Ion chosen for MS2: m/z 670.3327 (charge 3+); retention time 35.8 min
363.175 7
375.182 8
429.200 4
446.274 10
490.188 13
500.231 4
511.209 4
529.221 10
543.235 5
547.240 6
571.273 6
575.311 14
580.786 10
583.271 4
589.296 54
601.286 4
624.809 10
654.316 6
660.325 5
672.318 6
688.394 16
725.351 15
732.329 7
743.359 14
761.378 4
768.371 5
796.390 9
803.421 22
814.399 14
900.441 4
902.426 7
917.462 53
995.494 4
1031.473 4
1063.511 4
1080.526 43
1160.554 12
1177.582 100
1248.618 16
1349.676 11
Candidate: AATSDTLTAPYNDLEAVEK
P(correct): 99%
Other contenders: n/a
Modified residues: none | Precursor error: +6.3 ppm | Explained intensity: 77% | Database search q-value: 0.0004
Matched peaks: internal DLEA at 429.200; b6 at 547.240; y5 at 575.311; y10-NH3^2+ at 580.786; y10^2+ at 589.296; y11^2+ at 624.809; b7 at 660.325; y6 at 688.394; internal PYNDLE at 732.329; b8-H2O at 743.359; b8 at 761.378; y7 at 803.421; b9-H2O at 814.399; y8-NH3 at 900.441; y8 at 917.462; y9-NH3 at 1063.511; y9 at 1080.526; y10-NH3 at 1160.554; y10 at 1177.582; y11 at 1248.618; y12 at 1349.676

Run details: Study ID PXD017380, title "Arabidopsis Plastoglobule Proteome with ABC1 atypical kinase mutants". Source organism: Arabidopsis thaliana. Sample conditions: strain: Col-0; time: 2.5 weeks growth; medium: soil, 16 hour photoperiod. Proteins were cut into peptides with trypsin. MS/MS acquired on Q Exactive.